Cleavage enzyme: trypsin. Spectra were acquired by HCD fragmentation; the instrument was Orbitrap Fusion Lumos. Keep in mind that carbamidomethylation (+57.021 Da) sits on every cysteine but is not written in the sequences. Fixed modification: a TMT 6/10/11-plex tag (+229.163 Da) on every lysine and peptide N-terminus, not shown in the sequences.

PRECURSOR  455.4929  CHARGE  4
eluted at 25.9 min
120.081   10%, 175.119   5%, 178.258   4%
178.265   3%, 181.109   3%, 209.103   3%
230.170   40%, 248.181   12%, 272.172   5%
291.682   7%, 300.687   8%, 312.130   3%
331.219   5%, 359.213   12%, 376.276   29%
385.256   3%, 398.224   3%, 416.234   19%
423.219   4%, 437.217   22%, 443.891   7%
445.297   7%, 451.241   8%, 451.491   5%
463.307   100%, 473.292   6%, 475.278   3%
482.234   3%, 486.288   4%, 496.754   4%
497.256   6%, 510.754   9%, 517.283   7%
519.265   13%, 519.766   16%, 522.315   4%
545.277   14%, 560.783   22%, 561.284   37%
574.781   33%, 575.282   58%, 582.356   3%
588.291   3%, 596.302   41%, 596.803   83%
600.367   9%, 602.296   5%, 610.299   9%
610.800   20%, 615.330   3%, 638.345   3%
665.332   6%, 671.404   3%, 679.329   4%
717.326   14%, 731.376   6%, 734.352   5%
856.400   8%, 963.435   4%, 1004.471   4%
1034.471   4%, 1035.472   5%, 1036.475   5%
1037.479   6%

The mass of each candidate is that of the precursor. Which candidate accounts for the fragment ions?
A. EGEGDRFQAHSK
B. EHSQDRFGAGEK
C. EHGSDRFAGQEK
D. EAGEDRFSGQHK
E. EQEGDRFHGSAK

The answer is EGEGDRFQAHSK, option A. b and y ions matched: 14 for A, 2 for B, 2 for C, 3 for D and 2 for E.

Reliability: 99%
Fragment matches:
376.276  y1
463.307  y2
600.367  y3
300.687  y3++
671.404  y4
359.213  b1
416.234  b2
545.277  b3
602.296  b4
717.326  b5
437.217  b6++
510.754  b7++
574.781  b8++
610.299  b9++
445.297  y2-H2O
582.356  y3-H2O
291.682  y3-H2O++
398.224  b2-H2O
856.400  b6-NH3
331.219  a1
517.283  a3
451.241  precursor-NH3++++
181.109  int AH-CO
209.103  int AH
120.081  imm F
230.170  whole tag
451.491  precursor-NH3++++ 13C